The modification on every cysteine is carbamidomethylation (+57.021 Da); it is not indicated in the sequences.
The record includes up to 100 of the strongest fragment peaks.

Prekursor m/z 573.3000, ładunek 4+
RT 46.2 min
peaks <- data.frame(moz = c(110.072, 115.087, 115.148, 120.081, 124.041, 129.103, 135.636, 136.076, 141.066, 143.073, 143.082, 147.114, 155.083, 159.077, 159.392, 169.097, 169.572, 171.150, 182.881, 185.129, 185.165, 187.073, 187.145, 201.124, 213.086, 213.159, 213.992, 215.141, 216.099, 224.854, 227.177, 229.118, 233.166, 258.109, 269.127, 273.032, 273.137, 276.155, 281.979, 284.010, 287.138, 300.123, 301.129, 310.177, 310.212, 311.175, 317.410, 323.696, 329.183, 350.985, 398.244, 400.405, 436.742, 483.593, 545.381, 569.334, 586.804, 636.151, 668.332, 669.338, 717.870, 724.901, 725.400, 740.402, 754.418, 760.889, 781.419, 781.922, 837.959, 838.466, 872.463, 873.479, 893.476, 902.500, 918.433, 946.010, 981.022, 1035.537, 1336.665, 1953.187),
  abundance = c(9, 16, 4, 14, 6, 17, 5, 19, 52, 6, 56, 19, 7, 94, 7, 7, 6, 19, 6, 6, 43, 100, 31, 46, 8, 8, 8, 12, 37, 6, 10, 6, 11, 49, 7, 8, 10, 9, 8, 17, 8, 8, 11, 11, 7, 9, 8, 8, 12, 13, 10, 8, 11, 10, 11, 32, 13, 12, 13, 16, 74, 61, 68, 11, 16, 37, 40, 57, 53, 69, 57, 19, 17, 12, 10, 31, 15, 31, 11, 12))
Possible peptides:
1. GEAAASQLILYHYPELKEEK at M+1 85%
2. GEAAASQ[Deamidated]LILYHYPELKEEK 5%
Bonds covered: 13 of 19
Protein: ATP synthase mitochondrial F1 complex assembly factor 1 (ATPAF1, Q5TC12)
Protein's organism: Homo sapiens
Order not fixed by the main ion series: G1-E2, A5-Q7, P14-E15, L16-E18
Matched peaks, assuming the first: 187.07 is b2; 159.08 is a2; 838.47 is y13 2+ M+1; 872.46 is y7; 781.92 is y12 2+ M+1; 837.96 is y13 2+; 258.11 is b3; 781.42 is y12 2+; 1035.54 is y8; 136.08 is immonium Y; 147.11 is y1; 893.48 is y14-NH3 2+; 129.10 is y1-H2O; 981.02 is y16 2+; 668.33 is y10 2+; 586.80 is y9 2+; 329.18 is internal-SQL; 436.74 is y7 2+; 483.59 is y11 3+; 110.07 is immonium H; 311.18 is internal-SQL-H2O; 276.16 is y2; 323.70 is y5 2+; 287.14 is internal-ASQ; 269.13 is internal-ASQ-H2O

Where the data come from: Sample species: Homo sapiens. Proteolysis was carried out with trypsin. Fragmentation by HCD.